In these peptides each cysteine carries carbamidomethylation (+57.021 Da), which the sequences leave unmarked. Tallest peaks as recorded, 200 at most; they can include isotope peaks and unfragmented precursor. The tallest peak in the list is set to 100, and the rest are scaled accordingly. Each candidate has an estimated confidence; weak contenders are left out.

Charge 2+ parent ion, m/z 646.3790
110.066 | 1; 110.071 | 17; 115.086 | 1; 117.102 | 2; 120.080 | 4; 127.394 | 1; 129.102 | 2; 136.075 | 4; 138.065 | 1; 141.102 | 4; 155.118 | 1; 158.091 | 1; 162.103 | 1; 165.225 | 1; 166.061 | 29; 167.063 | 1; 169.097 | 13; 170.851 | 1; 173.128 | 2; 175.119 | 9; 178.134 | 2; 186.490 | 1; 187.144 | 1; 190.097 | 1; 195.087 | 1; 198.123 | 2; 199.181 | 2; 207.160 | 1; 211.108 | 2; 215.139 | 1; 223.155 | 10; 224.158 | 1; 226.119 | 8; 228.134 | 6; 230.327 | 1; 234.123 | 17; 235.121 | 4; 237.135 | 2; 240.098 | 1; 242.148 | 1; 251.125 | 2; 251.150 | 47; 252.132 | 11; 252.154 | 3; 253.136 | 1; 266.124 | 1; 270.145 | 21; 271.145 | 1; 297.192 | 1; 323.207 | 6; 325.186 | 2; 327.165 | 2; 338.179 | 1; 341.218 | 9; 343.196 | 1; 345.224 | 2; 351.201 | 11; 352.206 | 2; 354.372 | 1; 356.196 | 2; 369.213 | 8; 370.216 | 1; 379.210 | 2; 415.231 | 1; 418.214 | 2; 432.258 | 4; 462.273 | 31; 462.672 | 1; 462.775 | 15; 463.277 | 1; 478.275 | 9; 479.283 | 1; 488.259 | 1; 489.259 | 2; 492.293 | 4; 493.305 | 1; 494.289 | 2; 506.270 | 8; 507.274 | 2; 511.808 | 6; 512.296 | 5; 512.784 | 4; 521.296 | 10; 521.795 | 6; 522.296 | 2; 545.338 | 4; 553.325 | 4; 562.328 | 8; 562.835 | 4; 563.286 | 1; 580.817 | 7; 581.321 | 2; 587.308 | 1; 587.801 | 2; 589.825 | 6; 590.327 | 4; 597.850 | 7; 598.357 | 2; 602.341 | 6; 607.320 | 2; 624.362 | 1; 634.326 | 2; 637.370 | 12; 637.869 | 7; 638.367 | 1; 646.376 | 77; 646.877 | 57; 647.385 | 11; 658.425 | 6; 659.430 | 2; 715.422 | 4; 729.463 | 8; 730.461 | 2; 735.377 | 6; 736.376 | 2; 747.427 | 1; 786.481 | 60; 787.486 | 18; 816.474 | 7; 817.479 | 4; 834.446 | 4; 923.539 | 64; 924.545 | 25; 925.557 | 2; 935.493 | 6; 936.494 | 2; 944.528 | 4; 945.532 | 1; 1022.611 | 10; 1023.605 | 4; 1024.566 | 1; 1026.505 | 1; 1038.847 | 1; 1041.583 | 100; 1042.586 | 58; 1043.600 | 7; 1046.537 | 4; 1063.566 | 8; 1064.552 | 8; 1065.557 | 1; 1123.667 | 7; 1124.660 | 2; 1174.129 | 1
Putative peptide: PATVHGALLSGLR
Confidence: 0.99
Share of listed intensity explained: 54%
Bond coverage: 11 of 12
Protein's organism: Homo sapiens
Measured neutral mass: 1290.743 Da
Residues whose order the peaks leave open: G11-L12
Ion assignments:
110.071,H immonium
141.102,a(2)
158.091,y(1)-NH3
169.097,b(2)
175.119,y(1)
195.087,HG internal
237.135,VH internal
242.148,a(3)
252.132,b(3)-H2O
253.136,b(3)-H2O isotope
266.124,HGA internal
270.145,b(3)
271.145,b(3) isotope
338.179,TVH internal
341.218,a(4)
345.224,y(3)
351.201,b(4)-H2O
352.206,b(4)-H2O isotope
369.213,b(4)
370.216,b(4) isotope
379.210,HGAL internal
415.231,y(4)-NH3
432.258,y(4)
462.273,y(9)++
462.775,y(9)++ isotope
463.277,y(9)++ 2nd isotope
478.275,a(5)
479.283,a(5) isotope
488.259,b(5)-H2O
506.270,b(5)
507.274,b(5) isotope
511.808,y(10)++
545.338,y(5)
553.325,y(11)-H2O++
562.328,y(11)++
562.835,y(11)++ isotope
597.850,y(12)++
598.357,y(12)++ isotope
634.326,b(7)
637.370,precursor-H2O++
637.869,precursor-H2O++ isotope
638.367,precursor-H2O++ 2nd isotope
646.376,precursor++
646.877,precursor++ isotope
647.385,precursor++ 2nd isotope
658.425,y(6)
659.430,y(6) isotope
729.463,y(7)
730.461,y(7) isotope
786.481,y(8)
787.486,y(8) isotope
923.539,y(9)
924.545,y(9) isotope
1022.611,y(10)

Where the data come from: The sample derives from Homo sapiens. The peptide ions were fragmented by HCD.